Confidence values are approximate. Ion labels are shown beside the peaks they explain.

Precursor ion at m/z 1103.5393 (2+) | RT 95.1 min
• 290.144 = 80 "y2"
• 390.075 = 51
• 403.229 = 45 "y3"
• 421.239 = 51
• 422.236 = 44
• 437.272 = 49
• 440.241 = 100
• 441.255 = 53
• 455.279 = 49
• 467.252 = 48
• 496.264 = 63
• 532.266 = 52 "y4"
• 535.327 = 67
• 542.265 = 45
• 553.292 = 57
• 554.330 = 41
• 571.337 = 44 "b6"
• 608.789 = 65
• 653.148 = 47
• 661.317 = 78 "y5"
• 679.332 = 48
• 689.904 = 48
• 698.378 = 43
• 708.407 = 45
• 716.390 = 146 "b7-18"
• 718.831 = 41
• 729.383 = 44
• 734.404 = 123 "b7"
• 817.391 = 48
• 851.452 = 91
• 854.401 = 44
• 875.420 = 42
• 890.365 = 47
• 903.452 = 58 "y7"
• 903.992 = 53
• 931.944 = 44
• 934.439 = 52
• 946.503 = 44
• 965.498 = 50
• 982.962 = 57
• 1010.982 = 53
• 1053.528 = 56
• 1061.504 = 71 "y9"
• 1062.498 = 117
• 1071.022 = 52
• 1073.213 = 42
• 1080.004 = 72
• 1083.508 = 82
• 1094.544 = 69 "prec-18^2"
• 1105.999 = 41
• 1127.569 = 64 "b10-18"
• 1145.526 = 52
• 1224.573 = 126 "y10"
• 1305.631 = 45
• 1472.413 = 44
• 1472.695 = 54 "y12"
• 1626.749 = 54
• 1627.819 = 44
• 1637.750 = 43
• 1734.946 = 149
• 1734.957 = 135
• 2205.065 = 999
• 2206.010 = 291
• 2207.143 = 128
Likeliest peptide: LATTALYFTYSALEEEIDR - 99%
Chemical formula: C100H152N22O34
Precursor error: -9.1 ppm
Source protein: heme oxygenase (biliverdin-producing) (HMOX2, F1MTY9)
Position in protein: 89-107
Observed mass: 2205.064 Da

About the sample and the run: In terms of species, the sample is from Bos taurus. The sample: strain: Holstein (donor dams); material: pooled embryos; setting: developed in vivo; time: 8-12 cell stage. Digested with trypsin. Instrument: timsTOF Pro.